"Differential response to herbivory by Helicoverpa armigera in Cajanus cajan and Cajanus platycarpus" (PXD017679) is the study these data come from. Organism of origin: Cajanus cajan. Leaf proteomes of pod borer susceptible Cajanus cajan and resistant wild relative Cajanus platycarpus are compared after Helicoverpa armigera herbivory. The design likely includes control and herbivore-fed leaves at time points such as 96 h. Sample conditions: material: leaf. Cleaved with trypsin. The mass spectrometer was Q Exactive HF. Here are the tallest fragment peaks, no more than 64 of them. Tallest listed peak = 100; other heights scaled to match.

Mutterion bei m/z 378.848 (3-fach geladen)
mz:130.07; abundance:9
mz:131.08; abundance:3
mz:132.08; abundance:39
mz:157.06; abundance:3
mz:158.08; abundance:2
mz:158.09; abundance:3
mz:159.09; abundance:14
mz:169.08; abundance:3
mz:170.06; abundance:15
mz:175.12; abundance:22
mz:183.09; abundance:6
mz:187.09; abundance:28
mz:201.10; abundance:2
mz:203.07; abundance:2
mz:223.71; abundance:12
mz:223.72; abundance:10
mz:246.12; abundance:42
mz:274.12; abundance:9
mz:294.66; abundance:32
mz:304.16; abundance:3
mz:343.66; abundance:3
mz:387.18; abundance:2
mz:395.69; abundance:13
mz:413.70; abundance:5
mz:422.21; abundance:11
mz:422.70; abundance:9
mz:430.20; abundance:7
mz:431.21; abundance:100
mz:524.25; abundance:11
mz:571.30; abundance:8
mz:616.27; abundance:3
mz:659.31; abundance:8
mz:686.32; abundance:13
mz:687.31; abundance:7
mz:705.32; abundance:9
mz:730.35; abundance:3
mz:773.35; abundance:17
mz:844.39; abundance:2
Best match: SWASDRQER
Match confidence: confident
Runners-up: nothing close
Mods: none
Share of listed intensity explained: 66%
Bond coverage: 6 of 8
Taxon: Cajanus cajan
Order not fixed by the main ion series: S4-D5, R6-Q7
Fragment assignments: y1+ (175.12); y2+ (304.16); y4++ (294.66); y6++ (395.69); y7++ (431.21); y8++ (524.25); b2+ (274.12); y1-NH3+ (158.09); y4-NH3+ (571.30); y5-NH3+ (686.32); y5-NH3++ (343.66); y6-NH3+ (773.35); y6-NH3++ (387.18); y7-NH3+ (844.39); y7-H2O++ (422.21); y7-NH3++ (422.70); a2+ (246.12); internal SD (203.07); internal ASDR (430.20); immonium W (159.09)